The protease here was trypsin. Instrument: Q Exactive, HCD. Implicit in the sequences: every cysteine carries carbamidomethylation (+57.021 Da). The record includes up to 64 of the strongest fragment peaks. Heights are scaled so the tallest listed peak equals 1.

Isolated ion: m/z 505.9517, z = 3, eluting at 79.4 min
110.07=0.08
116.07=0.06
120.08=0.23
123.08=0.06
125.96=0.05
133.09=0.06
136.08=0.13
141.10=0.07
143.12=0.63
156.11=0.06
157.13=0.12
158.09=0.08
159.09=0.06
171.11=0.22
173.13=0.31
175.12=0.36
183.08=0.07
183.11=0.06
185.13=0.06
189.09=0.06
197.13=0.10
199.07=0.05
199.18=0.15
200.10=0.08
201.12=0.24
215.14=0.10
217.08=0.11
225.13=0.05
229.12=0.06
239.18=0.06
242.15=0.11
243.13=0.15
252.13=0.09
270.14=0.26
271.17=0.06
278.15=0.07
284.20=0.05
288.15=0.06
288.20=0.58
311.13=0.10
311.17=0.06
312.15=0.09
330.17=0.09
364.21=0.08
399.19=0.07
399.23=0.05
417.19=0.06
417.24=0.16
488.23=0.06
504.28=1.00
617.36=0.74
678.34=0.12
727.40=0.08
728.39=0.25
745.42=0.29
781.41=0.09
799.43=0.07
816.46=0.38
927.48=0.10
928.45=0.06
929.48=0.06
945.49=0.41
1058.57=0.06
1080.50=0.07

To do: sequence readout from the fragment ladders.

Precursor at m/z 505.9517 and 3+, hence neutral mass 1514.833 Da.

We read the y series from the C-terminus, starting from water plus a proton (19.018):
y1 175.12: +156.10 = R
y2 288.20: +113.08 = L/I
y3 417.24: +129.04 = E
y4 504.28: +87.04 = S
y5 617.36: +113.08 = L/I
y6 745.42: +128.06 = Q
y7 816.46: +71.04 = A
y8 945.49: +129.03 = E
y9 1058.57: +113.08 = L/I
From the last y ion to the intact peptide (MH+): 457.27 = residues not identified by this step

From a start of one proton (1.007), the b ions read from the N-terminal end:
b2 171.11: +170.10 = a gap consistent with A + V, or G + L/I
b3 284.20: +113.09 = L/I

Joining the ladders at b 284.20 and y 1058.57: 174.08 = possibly S + S

Combined: (170.10 Da)L(174.08 Da)LEAQLSELR. These steps give only the mass of each gap. Leu and Ile weigh the same, so both are written L.

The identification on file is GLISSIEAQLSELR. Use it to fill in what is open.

170.10 Da is GL, whose residues add up to 170.106.
174.08 Da is SS, whose residues add up to 174.064.
The whole peptide comes to 1514.830 Da, against 1514.833 measured.

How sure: confident
Matched peaks:
- 504.28: y4
- 617.36: y5
- 143.12: a2
- 288.20: y2
- 945.49: y8
- 816.46: y7
- 175.12: y1
- 173.13: internal IS-CO
- 745.42: y6
- 270.14: internal ISS-H2O
- 728.39: y6-NH3
- 201.12: internal IS
- 171.11: b2
- 417.24: y3
- 243.13: internal IE
- 217.08: internal SE
- 242.15: internal QL
- 927.48: y8-H2O
- 215.14: internal IE-CO
- 330.17: internal SIE
- 312.15: internal SIE-H2O
- 364.21: y6-H2O++
- 200.10: internal AQ
- 727.40: y6-H2O
- 158.09: y1-NH3
- 799.43: y7-NH3
- 288.15: internal ISS
- 417.19: internal SSIE
- 189.09: internal SE-CO
- 183.11: internal IS-H2O
- 1058.57: y9
- 271.17: y2-NH3
- 284.20: b3
- 199.07: internal SE-H2O
- 399.23: y3-H2O